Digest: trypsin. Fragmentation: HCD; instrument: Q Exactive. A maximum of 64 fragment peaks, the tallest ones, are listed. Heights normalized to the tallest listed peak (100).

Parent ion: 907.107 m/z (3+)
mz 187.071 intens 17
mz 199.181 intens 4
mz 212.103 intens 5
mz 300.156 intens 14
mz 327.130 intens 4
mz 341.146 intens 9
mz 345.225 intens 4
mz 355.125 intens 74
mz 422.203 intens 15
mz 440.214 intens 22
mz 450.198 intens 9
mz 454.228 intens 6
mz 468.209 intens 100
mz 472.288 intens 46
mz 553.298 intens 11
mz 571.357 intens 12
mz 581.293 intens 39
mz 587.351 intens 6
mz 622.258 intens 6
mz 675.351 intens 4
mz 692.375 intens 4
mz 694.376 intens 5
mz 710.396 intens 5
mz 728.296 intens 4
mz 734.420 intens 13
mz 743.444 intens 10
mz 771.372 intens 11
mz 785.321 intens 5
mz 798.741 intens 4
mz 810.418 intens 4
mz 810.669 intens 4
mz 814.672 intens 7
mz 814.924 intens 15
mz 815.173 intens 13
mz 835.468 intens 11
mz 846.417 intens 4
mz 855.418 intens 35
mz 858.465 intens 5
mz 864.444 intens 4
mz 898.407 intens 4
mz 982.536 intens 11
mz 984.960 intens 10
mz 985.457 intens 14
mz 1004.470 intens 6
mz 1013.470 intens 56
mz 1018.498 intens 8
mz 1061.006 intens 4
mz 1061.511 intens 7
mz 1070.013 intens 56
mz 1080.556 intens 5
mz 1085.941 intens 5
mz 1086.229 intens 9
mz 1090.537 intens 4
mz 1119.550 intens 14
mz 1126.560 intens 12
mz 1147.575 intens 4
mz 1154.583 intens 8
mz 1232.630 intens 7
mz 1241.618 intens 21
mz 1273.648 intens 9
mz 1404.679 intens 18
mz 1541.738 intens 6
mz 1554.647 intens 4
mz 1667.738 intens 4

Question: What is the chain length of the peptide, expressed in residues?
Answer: Residue count: 26.

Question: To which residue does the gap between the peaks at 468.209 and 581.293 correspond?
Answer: The difference is 113.084, which corresponds to leucine or isoleucine (L/I), residue mass 113.084.

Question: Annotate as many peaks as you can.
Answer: 472.288 y4; 571.357 y5 +V; 734.420 y6 +Y; 835.468 y7 +T; 982.536 y8 +F; 1154.583 y10 +GD; 1241.618 y11 +S; 1404.679 y12 +Y; 1541.738 y13 +H; 771.372 y13++; 855.418 y15++ +PA; 984.960 y18++ +GSD; 1013.470 y19++ +G; 1070.013 y20++ +L; 1126.560 y21++ +I; 355.125 b4; 468.209 b5 +L; 581.293 b6 +I; 694.376 b7 +L; 846.417 y15-H2O++; 1004.470 y19-H2O++; 1061.006 y20-H2O++; 450.198 b5-H2O; 327.130 a4; 440.214 a5; 553.298 a6; 187.071 internal GE; 300.156 internal GEL; 985.457 y18++ 13C; 1061.511 y20-H2O++ 13C

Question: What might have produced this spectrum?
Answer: (pyro)-QGGELILGGSDPAHYSGDFTYVPVTR, probability 0.99

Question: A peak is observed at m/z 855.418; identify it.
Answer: m/z 855.418: y15++, the last 15 residues (PAHYSGDFTYVPVTR), charge 2+.